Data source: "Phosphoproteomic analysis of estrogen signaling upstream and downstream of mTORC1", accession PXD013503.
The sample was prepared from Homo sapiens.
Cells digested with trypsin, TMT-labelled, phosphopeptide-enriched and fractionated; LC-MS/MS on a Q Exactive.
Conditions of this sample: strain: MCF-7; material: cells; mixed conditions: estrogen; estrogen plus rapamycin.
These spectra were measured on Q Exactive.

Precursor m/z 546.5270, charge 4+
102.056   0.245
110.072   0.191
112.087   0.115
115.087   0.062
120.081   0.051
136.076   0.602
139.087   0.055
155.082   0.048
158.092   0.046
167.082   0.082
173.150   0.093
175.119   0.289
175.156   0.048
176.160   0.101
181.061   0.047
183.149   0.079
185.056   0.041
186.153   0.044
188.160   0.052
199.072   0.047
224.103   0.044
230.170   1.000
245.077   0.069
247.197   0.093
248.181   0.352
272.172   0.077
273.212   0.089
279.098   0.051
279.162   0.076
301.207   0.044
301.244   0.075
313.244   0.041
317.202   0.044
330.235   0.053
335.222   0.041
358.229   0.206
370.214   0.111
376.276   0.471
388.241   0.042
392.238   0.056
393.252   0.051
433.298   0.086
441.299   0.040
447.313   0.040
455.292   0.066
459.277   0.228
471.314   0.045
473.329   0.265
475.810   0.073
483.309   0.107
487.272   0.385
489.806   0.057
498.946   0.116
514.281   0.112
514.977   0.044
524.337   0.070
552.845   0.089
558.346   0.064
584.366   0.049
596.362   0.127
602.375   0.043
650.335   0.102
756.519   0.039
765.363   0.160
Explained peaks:
- 230.170: cleaved tag
- 136.076: imm(Y)
- 376.276: y1
- 487.272: b2
- 102.056: imm(E)
- 459.277: a2
- 358.229: b1
- 110.072: imm(H)
- 765.363: b4
- 596.362: y9-H3PO4 2+
- 112.087: imm(R-NH3)
- 650.335: b3
- 552.845: y8-H3PO4 2+
- 475.810: y6-H3PO4 2+
- 524.337: y7-H3PO4 2+
- 330.235: a1
- 335.222: y3 2+
- 441.299: y5 2+
Candidate: (tmt)-QEYDESGPS(ph)IVHRK(tmt)
Posterior probability: 95%
Mods: a TMT 6/10/11-plex tag on the N-terminus, phosphorylation on S9 and a TMT 6/10/11-plex tag on K14
Formula: C86[13C]8H150N23[15N]2O32P
Monoisotopic mass: 2182.0825 Da
Precursor mass error: -1.7 ppm
Share of listed intensity explained: 54%
Neutral mass: 2182.079 Da
Stretches of unproven order: E5-S9, I10-V11, H12-R13